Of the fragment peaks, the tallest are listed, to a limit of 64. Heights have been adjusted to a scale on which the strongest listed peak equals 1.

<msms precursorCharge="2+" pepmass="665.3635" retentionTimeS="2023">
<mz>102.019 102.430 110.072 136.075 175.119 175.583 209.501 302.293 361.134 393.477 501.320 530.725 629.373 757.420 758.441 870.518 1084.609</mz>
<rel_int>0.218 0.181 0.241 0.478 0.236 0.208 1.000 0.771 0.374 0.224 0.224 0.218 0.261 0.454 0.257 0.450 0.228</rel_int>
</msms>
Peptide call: SSADVIQQVINR
Chance of being right: 0.99
Other candidates: n/a
Modified residues: none
Theoretical neutral mass: 1328.7048 Da
Precursor error: +5.7 ppm
Bonds covered: 7 of 11
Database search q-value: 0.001
Precursor neutral mass: 1328.712 Da
Residues whose order the peaks leave open: S1-A3, V9-N11
Ion assignments:
ion	m/z
y1 +R	175.12
y4 +VIN	501.32
y5 +Q	629.37
y6 +Q	757.42
y7 +I	870.52
y9 +DV	1084.61
b4	361.13

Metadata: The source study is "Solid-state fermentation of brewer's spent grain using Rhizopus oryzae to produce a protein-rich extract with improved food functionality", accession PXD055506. The study's record names Hordeum vulgare and Rhizopus arrhizus. Proteins extracted in iST PreOmics Lyse buffer with focused ultrasonication, digested with the iST PreOmics kit; LC-MS/MS on a Q Exactive HF. The sample: treatment: solid-state fermentation with Rhizopus oryzae; material: brewer's spent grain. enzyme=trypsin. For these measurements the instrument was Q Exactive HF and fragmentation was done by HCD.